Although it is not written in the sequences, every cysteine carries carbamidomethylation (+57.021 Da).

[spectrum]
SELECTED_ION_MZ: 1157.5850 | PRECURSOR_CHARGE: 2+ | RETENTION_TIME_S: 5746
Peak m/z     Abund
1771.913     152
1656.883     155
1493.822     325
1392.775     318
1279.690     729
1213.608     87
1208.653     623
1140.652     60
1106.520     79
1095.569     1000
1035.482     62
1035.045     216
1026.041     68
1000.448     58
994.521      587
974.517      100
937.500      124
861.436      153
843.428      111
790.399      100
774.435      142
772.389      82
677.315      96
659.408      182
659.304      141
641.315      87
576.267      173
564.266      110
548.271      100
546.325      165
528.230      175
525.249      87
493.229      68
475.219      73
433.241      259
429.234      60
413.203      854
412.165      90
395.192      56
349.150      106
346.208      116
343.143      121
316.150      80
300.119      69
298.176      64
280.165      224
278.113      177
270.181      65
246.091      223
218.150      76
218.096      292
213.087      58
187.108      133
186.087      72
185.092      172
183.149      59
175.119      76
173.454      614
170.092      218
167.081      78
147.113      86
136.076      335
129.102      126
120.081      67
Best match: NMPSIDYTLAITGYDLLSGAAK - near certain, 99%
Mods: none
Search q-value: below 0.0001
Species: Sulfurospirillum multivorans
Stretches of unproven order: N1-M2, S4-I5, G19-A20
Peak assignments: {"y1-H2O": 129.10, "immonium Y": 136.08, "y1": 147.11, "internal PS-H2O": 167.08, "internal PS": 185.09, "a2": 218.10, "y2": 218.15, "b2": 246.09, "internal PSI-H2O": 280.17, "internal PSI": 298.18, "internal SID": 316.15, "b3": 343.14, "y4": 346.21, "b4-H2O": 412.17, "internal PSID": 413.20, "internal DLLS": 429.23, "y5": 433.24, "internal IDYT": 493.23, "b5-H2O": 525.25, "y6": 546.33, "internal PSIDY": 576.27, "y7": 659.41, "internal PSIDYT": 677.32, "y8": 774.44, "y9": 937.50, "y10": 994.52, "y20-H2O^2": 1026.04, "y20^2": 1035.05, "b9": 1035.48, "y11": 1095.57, "b10": 1106.52, "y12": 1208.65, "y13": 1279.69, "y14": 1392.78, "y15": 1493.82, "y16": 1656.88, "y17": 1771.91}

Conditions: Species listed for the study: Sulfurospirillum multivorans and Sulfurospirillum cavolei NBRC 109482. Digestion of the proteins employed trypsin. These are HCD spectra acquired on Orbitrap Fusion.